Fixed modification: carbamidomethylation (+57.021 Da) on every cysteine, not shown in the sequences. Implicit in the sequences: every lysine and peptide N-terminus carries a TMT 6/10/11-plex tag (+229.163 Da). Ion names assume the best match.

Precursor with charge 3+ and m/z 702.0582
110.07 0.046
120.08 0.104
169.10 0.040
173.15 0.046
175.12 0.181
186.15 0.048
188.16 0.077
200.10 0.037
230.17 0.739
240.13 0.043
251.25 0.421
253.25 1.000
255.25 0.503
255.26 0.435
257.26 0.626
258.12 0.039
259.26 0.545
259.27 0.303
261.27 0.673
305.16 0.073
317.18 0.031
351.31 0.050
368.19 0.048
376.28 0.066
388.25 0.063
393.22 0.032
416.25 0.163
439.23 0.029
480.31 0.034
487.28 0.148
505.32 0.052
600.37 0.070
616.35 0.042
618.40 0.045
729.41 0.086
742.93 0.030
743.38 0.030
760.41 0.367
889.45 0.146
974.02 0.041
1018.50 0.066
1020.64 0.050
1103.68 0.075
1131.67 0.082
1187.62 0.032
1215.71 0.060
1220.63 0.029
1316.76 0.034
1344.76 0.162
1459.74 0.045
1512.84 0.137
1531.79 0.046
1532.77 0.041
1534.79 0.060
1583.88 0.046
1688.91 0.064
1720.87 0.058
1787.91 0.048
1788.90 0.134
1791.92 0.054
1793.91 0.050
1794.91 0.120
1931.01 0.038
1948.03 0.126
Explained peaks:
120.08: F immonium
175.12: y1
230.17: cleaved tag
240.13: int PAA
305.16: y2-NH3
368.19: int PAAQ
388.25: a1
393.22: y3
416.25: b1
439.23: int PAAQA
487.28: b2
600.37: b3
616.35: int EKE
729.41: b4
743.38: y7-NH3
760.41: y7
889.45: y8
1018.50: y9
1215.71: b6
1316.76: a7
1344.76: b7
1512.84: b9
1583.88: b10
1688.91: y13
Best match: WAIEKEEPAAQAFR
Reliability: near certain
Modified residues: only the fixed ones | Molecular formula: C91[13C]8H152N22[15N]2O26 | Explained intensity: 32% | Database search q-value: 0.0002 | From protein: DNA (cytosine-5)-methyltransferase (MGAL_10B039860, A0A8B6DX85) | Protein positions: 1102-1115 | Species: Mytilus galloprovincialis | Order not fixed by the main ion series: P8-A9, A12-F13

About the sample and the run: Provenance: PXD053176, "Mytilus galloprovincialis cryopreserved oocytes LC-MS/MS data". Sample source (organism): Mytilus galloprovincialis. The study tests how two cryoprotectants, dimethyl sulfoxide and ethylene glycol, affect Mediterranean mussel oocytes, either alone with flash freezing or followed by monitored slow freezing, against seawater controls. Oocytes from four females were split into five treatments. The 20 samples were TMT-labelled and pooled, so each run holds a mix of conditions. Recorded for this sample: material: oocytes; multiplexed conditions: seawater control, DMSO 1.5 M, ethylene glycol 1.5 M, each cryoprotectant with flash freezing or monitored slow freezing; fraction: 5. The enzyme used for digestion was trypsin. Instrument | LTQ Orbitrap Elite.